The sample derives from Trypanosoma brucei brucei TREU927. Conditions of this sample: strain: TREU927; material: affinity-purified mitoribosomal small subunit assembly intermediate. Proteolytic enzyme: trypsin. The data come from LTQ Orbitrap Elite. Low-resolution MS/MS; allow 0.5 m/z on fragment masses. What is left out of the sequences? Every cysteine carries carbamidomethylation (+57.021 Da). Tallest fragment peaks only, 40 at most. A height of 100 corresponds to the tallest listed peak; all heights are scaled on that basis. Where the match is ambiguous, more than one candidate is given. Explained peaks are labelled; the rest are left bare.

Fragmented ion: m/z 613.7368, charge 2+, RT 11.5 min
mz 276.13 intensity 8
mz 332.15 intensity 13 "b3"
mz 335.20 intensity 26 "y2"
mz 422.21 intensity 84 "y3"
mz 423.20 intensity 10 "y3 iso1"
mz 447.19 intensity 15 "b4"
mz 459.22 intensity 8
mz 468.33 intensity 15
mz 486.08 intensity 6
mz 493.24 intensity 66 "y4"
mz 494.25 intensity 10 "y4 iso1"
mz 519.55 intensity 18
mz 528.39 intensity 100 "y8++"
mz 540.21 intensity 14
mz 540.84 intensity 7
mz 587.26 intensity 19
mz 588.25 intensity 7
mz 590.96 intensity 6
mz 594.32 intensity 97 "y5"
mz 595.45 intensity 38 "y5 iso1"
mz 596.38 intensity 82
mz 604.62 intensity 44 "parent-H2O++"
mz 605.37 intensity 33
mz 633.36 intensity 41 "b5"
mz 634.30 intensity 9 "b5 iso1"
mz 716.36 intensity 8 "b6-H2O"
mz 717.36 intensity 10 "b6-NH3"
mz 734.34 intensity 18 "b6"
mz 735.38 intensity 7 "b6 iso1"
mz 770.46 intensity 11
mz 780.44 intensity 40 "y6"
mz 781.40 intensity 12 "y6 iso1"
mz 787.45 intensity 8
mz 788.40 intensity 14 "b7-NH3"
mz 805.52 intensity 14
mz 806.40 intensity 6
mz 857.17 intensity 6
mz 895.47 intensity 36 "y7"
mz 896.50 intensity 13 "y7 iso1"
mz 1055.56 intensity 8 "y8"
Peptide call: GNCDWTASCR
Posterior probability: 0.99
Mods: only the fixed ones; Mass error: -1.1 ppm; Intensity explained: 73%; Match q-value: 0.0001; Protein: Voltage-dependent anion-selective channel (25N14.5, Q586M2); Precursor neutral mass: 1225.459 Da